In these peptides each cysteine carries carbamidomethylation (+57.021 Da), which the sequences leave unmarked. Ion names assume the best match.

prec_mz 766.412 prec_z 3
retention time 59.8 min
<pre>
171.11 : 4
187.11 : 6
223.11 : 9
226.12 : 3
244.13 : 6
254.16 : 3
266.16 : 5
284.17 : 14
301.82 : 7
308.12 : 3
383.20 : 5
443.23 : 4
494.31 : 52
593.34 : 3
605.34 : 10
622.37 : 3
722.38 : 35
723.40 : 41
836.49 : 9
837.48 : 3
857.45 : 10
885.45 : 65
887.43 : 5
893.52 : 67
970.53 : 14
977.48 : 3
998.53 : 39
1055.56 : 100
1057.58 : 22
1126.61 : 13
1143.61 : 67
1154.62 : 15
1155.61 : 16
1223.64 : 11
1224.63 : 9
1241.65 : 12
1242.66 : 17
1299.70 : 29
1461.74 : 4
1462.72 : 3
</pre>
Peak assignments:
284.17 y2 +HK
494.31 y4 +PL
622.37 y5 +Q
836.49 y7 +LT
893.52 y8 +G
1143.61 y10 +SY
1299.70 y12 +GV
254.16 b2 +RP
383.20 b3 +E
593.34 b5 +PL
722.38 b6 +E
885.45 b7 +Y
443.23 b7++
998.53 b8 +I
1055.56 b9 +G
1154.62 b10 +V
1241.65 b11 +S
1461.74 b13 +YG
266.16 y2-H2O
605.34 y5-NH3
1223.64 b11-H2O
1224.63 b11-NH3
857.45 a7
970.53 a8
171.11 internal-IG
187.11 internal-VS
226.12 internal-QP
244.13 internal-GVS
308.12 internal-SYG
1242.66 b11 isotope
Hits:
  RPEPLEYIGVSYGLTQPLHK: very high
Theoretical neutral mass: 2296.2216 Da
Intensity explained: 84%
Bonds covered: 14 of 19
Protein's organism: Sordaria macrospora
Residues the ladder does not order: R1-P2, P4-L5, L14-T15, P17-L18, H19-K20

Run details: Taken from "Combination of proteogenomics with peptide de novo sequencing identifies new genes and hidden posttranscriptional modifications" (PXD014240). The sample analysed here came from Sordaria macrospora. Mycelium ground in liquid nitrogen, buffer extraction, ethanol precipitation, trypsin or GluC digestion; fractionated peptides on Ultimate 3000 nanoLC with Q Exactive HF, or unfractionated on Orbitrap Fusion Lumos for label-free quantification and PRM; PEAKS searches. Digestion enzyme: trypsin.